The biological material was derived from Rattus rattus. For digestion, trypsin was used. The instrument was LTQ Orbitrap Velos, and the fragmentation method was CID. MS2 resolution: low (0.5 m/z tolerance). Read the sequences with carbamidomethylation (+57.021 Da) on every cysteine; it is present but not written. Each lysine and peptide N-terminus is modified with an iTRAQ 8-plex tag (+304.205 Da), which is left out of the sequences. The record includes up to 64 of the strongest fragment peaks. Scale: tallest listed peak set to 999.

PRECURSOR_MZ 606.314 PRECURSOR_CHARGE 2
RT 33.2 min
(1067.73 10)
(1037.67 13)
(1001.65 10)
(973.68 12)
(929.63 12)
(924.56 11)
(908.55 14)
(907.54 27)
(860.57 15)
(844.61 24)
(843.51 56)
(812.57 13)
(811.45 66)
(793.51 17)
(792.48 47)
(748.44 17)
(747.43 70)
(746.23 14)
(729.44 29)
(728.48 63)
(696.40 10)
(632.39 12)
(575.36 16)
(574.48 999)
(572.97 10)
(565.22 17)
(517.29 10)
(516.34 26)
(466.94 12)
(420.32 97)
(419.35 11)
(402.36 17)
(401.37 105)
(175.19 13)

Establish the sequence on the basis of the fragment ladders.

The precursor has m/z 606.314 and charge 2+, which gives a neutral mass of 1210.613 Da.

y-ion series, C-terminus onward, starting at 19.018 (water plus a proton):
y1 175.19: +156.17 = R
y3 401.37: +226.18 = a mass that would fit E + P, or L/I + L/I
y4 516.34: +114.97 = D
y6 792.48: +276.14 = a mass that would fit E + F, or E + M(+15.99), or L/I + Y
Taking the last y ion from MH+ leaves 419.14 = D with the terminal +304.21

b ions: N-terminus first, starting mass one proton (1.007):
b1 420.32: +419.31 = D with the terminal +304.21
b 811.45: +391.13 = residues not identified by this step
Final b -> MH+ less water: 382.16 = residues not identified by this step

What the steps support is D[276.14]D[226.18]R; they leave the rest open.

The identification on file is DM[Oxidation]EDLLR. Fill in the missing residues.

276.14: M[Oxidation]E, 276.078 by calculation
226.18: LL, 226.168 by calculation
Calculated mass 1210.617 Da; observed 1210.613 Da.

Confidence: very high
Fragment annotation:
y3	401.37
b1	420.32
b4	811.45
y6	792.48
b5-NH3	907.54
y4	516.34
y3 isotope	402.36
b5-NH3 isotope	908.55
b4 isotope	812.57
y1	175.19
y4 isotope	517.29